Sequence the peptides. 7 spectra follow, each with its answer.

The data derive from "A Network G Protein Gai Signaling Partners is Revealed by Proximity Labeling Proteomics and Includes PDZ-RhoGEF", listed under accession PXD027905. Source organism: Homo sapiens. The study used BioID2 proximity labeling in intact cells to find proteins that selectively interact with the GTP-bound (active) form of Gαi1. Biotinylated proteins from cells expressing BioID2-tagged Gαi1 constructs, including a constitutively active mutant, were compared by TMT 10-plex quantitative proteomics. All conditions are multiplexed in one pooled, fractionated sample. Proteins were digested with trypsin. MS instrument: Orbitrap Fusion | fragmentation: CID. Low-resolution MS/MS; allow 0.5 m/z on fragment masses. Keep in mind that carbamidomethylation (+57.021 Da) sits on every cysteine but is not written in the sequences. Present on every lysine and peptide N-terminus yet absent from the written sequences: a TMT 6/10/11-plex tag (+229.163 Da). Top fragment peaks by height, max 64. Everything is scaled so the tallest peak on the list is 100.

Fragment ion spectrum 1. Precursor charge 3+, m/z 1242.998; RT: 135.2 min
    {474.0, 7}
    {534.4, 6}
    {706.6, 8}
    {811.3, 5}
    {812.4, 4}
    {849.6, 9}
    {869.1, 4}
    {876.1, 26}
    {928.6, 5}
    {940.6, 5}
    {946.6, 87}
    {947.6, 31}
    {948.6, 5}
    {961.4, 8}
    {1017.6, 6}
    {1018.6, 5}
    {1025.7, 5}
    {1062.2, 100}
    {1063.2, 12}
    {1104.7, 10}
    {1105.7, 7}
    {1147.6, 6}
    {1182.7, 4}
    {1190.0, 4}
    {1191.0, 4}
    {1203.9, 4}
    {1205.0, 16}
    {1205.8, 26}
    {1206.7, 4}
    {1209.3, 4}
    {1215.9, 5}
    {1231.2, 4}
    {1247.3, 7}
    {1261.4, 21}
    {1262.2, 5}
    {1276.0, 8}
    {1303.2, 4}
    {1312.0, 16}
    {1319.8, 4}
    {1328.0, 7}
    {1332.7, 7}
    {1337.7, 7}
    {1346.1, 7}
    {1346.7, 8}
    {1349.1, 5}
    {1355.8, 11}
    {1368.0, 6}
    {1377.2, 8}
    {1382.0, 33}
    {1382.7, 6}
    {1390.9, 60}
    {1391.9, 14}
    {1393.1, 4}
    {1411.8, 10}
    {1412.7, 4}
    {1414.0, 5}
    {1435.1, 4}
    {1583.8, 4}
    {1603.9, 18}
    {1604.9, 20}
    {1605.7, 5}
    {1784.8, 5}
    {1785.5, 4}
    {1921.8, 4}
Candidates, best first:
- FSGFGSGAGGKPLEGLSN[Deamidated]GNNITSAPPFASAK isolated at M+1 (confidence 85%)
- none of these (confidence 15%)
Interpreted peaks: 534.4 -> y3 | 849.6 -> y6 | 946.6 -> y7 | 474.0 -> y7++ | 1017.6 -> y8 | 1104.7 -> y9 | 1205.8 -> y10 | 1603.9 -> y14 | 940.6 -> b8 | 1411.8 -> b11 | 706.6 -> b11++ | 876.1 -> b14++ | 1062.2 -> b18++ | 1147.6 -> b20++ | 1205.0 -> b21++ | 1261.4 -> b22++ | 1312.0 -> b23++ | 1390.9 -> b25++ | 928.6 -> y7-H2O | 1328.0 -> y22-H2O++ | 1604.9 -> b13-NH3 | 1382.0 -> b25-H2O++ | 947.6 -> y7 iso1 | 1018.6 -> y8 iso1 | 1105.7 -> y9 iso1 | 1206.7 -> y10 iso1 | 1412.7 -> b11 iso1

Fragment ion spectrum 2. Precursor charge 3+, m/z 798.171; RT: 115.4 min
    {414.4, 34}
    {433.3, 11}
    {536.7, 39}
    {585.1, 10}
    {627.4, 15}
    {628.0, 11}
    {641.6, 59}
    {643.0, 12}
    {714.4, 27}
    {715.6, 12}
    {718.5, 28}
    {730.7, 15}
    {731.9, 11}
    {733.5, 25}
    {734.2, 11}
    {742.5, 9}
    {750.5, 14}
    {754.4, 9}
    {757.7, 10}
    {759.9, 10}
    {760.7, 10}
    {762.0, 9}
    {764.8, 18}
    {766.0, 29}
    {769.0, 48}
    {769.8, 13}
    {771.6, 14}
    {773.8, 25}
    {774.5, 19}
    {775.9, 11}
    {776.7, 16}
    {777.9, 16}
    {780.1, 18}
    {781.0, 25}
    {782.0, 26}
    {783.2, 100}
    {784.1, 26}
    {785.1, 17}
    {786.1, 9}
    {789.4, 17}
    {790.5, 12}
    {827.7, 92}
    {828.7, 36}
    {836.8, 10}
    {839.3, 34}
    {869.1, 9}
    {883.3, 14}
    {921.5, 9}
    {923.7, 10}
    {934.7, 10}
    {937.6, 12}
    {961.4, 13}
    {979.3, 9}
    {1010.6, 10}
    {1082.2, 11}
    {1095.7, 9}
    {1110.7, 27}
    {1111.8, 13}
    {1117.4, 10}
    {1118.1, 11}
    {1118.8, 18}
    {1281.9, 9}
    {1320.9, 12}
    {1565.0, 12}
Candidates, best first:
- AAVGVSKPLPSVPPSIGK isolated at M+1 (confidence 99%)
Interpreted peaks: 433.3 -> y2 | 730.7 -> y5 | 827.7 -> y6 | 414.4 -> y6++ | 1110.7 -> y9 | 1320.9 -> y11 | 839.3 -> y12++ | 883.3 -> y13++ | 961.4 -> y15++ | 1010.6 -> y16++ | 627.4 -> b5 | 714.4 -> b6 | 536.7 -> b7++ | 585.1 -> b8++ | 1281.9 -> b9 | 641.6 -> b9++ | 733.5 -> b11++ | 1565.0 -> b12 | 783.2 -> b12++ | 923.7 -> b15++ or y14-H2O++ | 715.6 -> b6 iso1 | 828.7 -> y6 iso1 | 1111.8 -> y9 iso1

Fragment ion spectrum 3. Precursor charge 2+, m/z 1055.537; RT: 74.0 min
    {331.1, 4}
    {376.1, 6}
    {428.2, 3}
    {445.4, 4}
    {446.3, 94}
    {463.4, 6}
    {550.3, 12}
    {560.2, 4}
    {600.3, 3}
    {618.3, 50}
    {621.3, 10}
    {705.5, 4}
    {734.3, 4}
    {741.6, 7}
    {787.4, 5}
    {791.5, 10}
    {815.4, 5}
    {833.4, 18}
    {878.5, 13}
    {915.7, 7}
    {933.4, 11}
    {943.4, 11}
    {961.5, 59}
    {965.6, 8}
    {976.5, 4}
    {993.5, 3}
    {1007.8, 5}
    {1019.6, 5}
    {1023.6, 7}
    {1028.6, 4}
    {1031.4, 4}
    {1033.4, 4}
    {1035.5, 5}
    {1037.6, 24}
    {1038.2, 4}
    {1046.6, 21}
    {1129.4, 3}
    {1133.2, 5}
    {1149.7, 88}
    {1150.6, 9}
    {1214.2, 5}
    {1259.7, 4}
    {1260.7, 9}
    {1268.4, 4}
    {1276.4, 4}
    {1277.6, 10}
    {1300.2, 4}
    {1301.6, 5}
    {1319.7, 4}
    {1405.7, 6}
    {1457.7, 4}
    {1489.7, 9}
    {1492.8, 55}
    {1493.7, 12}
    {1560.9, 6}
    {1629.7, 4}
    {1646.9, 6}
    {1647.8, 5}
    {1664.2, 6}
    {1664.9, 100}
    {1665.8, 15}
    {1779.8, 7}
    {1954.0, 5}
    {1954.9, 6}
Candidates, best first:
- TN[Deamidated]GDSQQPSSSGLASSK (confidence 90%)
Interpreted peaks: 463.4 -> y2 | 550.3 -> y3 | 621.3 -> y4 | 734.3 -> y5 | 791.5 -> y6 | 878.5 -> y7 | 965.6 -> y8 | 1149.7 -> y10 | 1277.6 -> y11 | 1405.7 -> y12 | 1492.8 -> y13 | 1664.9 -> y15 | 1779.8 -> y16 | 446.3 -> b2 | 618.3 -> b4 | 705.5 -> b5 | 833.4 -> b6 | 961.5 -> b7 | 1319.7 -> b11 | 1489.7 -> b13 | 1560.9 -> b14 | 445.4 -> y2-H2O | 1259.7 -> y11-H2O | 1260.7 -> y11-NH3 | 1646.9 -> y15-H2O | 428.2 -> b2-H2O | 600.3 -> b4-H2O | 815.4 -> b6-H2O | 943.4 -> b7-H2O | 1301.6 -> b11-H2O | 1629.7 -> b15-H2O | 933.4 -> a7 | 1046.6 -> p-H2O++ | 1150.6 -> y10 iso1 | 1493.7 -> y13 iso1 | 1665.8 -> y15 iso1

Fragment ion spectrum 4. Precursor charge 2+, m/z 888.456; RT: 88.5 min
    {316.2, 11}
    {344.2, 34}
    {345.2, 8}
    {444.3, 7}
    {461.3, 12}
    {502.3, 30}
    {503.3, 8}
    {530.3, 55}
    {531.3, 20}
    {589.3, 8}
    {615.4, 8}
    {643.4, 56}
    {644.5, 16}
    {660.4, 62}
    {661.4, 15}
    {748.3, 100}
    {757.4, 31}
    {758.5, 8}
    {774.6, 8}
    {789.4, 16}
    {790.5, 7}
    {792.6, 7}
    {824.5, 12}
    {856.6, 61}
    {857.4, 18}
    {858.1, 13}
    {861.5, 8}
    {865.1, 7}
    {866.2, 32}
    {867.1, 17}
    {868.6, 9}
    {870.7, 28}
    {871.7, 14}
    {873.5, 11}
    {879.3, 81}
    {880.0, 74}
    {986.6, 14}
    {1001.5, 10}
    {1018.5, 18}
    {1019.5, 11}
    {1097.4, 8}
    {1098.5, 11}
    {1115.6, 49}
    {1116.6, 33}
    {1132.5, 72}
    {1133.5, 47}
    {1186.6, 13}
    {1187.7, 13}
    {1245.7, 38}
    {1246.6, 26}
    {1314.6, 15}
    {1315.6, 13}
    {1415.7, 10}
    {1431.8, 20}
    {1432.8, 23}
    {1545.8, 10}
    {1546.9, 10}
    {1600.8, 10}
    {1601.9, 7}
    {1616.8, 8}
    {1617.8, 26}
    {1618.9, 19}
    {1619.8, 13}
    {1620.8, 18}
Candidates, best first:
- NWINQTEAQTGQR isolated at M+1 (confidence 99%)
Interpreted peaks: 461.3 -> y4 | 589.3 -> y5 | 660.4 -> y6 | 789.4 -> y7 | 1018.5 -> y9 | 1132.5 -> y10 | 1245.7 -> y11 | 1431.8 -> y12 | 344.2 -> b1 | 530.3 -> b2 | 643.4 -> b3 | 757.4 -> b4 | 986.6 -> b6 | 1115.6 -> b7 | 1186.6 -> b8 | 1314.6 -> b9 | 1415.7 -> b10 | 1600.8 -> b12 | 444.3 -> y4-NH3 | 873.5 -> y8-NH3 | 1001.5 -> y9-NH3 | 1098.5 -> b7-NH3 | 316.2 -> a1 | 502.3 -> a2 | 615.4 -> a3 | 879.3 -> p-H2O++ | 531.3 -> b2 iso1 | 644.5 -> b3 iso1 | 661.4 -> y6 iso1 | 758.5 -> b4 iso1 | 790.5 -> y7 iso1 | 1019.5 -> y9 iso1 | 1116.6 -> b7 iso1 | 1133.5 -> y10 iso1 | 1246.6 -> y11 iso1 | 1315.6 -> b9 iso1 | 1601.9 -> b12 iso1

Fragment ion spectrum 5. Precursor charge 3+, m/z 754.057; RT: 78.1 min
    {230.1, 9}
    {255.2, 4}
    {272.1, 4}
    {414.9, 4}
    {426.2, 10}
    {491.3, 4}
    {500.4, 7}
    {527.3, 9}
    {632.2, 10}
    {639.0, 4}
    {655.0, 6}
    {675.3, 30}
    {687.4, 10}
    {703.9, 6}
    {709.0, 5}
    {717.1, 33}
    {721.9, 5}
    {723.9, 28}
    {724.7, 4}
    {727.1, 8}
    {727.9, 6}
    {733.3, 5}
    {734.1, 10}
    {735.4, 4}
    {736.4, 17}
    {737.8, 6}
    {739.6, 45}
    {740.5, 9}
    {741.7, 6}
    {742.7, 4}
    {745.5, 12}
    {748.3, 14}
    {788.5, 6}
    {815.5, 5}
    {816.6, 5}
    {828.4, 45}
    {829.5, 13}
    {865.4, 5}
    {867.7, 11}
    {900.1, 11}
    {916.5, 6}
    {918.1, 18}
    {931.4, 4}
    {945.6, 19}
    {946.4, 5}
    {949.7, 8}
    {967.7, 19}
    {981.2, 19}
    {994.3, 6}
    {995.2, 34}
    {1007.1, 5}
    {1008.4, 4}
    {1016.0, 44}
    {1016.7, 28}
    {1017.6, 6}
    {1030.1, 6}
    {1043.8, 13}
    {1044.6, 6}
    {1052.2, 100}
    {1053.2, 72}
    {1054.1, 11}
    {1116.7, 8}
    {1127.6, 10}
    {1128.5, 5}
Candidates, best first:
- PVTCQTTVCRPVTCVPR (confidence 99%)
Interpreted peaks: 272.1 -> y2 | 632.2 -> y5 | 828.4 -> y7 | 867.7 -> y14++ | 918.1 -> y15++ | 967.7 -> y16++ | 426.2 -> b2 | 527.3 -> b3 | 687.4 -> b4 | 815.5 -> b5 | 916.5 -> b6 | 1116.7 -> b8 | 639.0 -> b9++ | 717.1 -> b10++ | 865.4 -> b13++ | 945.6 -> b14++ | 995.2 -> b15++ | 1043.8 -> b16++ | 255.2 -> y2-NH3 | 1127.6 -> y9-NH3 | 748.3 -> p-H2O+++ | 829.5 -> y7 iso1 | 1128.5 -> y9-NH3 iso1

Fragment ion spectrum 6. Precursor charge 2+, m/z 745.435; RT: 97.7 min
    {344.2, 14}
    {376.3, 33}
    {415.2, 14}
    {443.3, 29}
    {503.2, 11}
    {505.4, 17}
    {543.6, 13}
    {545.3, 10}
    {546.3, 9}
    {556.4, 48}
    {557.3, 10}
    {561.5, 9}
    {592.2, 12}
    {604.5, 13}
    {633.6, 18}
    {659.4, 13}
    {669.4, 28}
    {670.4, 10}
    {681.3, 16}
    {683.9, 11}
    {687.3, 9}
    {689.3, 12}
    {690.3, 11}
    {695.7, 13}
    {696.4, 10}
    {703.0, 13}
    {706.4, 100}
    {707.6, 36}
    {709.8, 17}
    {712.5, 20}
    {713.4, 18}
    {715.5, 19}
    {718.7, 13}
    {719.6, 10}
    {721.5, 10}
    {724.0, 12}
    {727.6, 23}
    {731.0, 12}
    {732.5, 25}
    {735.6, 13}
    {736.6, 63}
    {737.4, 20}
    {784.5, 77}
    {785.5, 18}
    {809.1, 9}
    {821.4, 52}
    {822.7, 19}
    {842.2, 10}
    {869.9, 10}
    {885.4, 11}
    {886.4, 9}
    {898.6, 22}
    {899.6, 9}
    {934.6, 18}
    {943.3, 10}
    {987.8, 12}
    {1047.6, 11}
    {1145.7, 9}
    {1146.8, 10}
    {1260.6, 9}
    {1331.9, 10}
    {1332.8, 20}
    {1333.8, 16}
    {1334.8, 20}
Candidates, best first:
- NVLLN[Deamidated]NSEK (confidence 98%)
Interpreted peaks: 376.3 -> y1 | 505.4 -> y2 | 592.2 -> y3 | 706.4 -> y4 | 821.4 -> y5 | 934.6 -> y6 | 1047.6 -> y7 | 1146.8 -> y8 | 344.2 -> b1 | 443.3 -> b2 | 556.4 -> b3 | 669.4 -> b4 | 784.5 -> b5 | 898.6 -> b6 | 736.6 -> p-H2O++ | 557.3 -> b3 iso1 | 670.4 -> b4 iso1 | 785.5 -> b5 iso1 | 899.6 -> b6 iso1

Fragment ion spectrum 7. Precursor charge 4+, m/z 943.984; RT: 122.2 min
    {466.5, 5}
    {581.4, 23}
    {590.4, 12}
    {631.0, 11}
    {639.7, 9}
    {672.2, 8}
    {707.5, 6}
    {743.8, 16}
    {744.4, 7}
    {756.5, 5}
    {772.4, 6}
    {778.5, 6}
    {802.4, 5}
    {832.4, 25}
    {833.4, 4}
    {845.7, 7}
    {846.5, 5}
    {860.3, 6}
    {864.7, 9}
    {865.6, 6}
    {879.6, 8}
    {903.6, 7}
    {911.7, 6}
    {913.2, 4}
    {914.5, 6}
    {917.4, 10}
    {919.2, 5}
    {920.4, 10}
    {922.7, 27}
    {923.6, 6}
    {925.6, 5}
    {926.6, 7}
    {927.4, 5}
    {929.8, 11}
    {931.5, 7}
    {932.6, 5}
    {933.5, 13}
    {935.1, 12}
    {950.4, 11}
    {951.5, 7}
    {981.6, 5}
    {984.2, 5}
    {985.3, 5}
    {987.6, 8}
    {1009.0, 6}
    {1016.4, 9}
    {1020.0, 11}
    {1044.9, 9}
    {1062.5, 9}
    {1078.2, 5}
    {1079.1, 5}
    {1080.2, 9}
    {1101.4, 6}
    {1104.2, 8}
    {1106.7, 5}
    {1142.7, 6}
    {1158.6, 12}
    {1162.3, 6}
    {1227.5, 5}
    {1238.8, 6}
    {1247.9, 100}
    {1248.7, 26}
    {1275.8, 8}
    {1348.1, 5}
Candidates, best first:
- TTSSTATAQTVPIDSFHNLSFTEQIQQHSLPR isolated at M+1 (confidence 90%)
Interpreted peaks: 1106.7 -> y9 | 1142.7 -> y19++ | 1247.9 -> y21++ | 832.4 -> y21+++ | 707.5 -> b5 | 778.5 -> b6 | 879.6 -> b7 | 950.4 -> b8 | 590.4 -> b10++ | 1044.9 -> b18++ | 951.5 -> b8 iso1